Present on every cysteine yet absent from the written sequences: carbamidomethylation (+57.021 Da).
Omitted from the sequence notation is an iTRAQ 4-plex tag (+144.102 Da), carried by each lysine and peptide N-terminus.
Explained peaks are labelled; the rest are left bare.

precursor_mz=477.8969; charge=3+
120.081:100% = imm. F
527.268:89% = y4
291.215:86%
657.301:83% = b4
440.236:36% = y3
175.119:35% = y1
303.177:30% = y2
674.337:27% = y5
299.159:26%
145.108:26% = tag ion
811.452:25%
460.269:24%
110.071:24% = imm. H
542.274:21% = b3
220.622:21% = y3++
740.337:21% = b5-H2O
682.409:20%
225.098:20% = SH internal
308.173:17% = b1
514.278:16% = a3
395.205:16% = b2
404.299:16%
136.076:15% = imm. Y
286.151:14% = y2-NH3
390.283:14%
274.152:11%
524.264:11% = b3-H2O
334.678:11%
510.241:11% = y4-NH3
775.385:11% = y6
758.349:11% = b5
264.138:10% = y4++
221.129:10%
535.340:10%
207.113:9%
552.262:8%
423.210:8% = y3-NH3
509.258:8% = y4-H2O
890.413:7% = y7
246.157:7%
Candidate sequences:
  YSFDTFSHQR (very high)
Modifications: only the fixed ones; Molecular formula: C62[13C]3H90N17[15N]O19; Intensity explained: 71%; Backbone bonds with an ion: 9 of 9; Measured neutral mass: 1430.669 Da; Order not fixed by the main ion series: none

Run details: The sample was taken from Mus musculus. Conditions of this sample: material: sperm; itraq mix: Cmtm4 knockout and wild type. The digest was prepared with trypsin. Instrument of acquisition: Q Exactive.